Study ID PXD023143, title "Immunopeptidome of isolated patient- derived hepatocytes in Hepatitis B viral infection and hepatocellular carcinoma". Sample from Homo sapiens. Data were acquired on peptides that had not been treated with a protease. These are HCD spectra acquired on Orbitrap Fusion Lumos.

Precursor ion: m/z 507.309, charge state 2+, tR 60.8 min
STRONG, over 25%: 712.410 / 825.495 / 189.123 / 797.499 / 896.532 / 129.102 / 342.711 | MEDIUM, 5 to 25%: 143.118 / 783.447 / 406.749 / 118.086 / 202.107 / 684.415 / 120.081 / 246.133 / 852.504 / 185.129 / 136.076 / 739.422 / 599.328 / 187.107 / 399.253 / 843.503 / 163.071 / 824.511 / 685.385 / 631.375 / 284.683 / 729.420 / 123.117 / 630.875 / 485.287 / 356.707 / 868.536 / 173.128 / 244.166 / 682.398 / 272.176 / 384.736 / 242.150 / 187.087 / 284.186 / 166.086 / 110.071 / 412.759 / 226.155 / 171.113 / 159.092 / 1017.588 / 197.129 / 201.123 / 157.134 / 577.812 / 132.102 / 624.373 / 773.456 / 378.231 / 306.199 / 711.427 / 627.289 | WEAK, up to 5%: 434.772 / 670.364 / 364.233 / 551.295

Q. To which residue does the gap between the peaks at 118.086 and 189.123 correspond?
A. They sit 71.037 apart, and that matches alanine (A) (residue mass 71.037).

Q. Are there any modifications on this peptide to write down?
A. None to report.

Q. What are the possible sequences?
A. GISRQGIIAV
Reliability: secure, 99%

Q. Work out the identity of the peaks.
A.
y1	118.086
a2	143.118
b2	171.113
y2	189.123
b7^2+	356.707
internal-ISRQ	485.287
b6	599.328
a7	684.415
b7	712.410
a8	797.499
b8	825.495
y8	843.503
a9	868.536
b9	896.532

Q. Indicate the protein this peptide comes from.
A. ATP-dependent RNA helicase DHX33 (DHX33, Q9H6R0), residues 115 to 124.

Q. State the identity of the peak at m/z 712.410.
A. Assignment for m/z 712.410: b7, i.e. the first 7 residues (GISRQGI), charge 1+.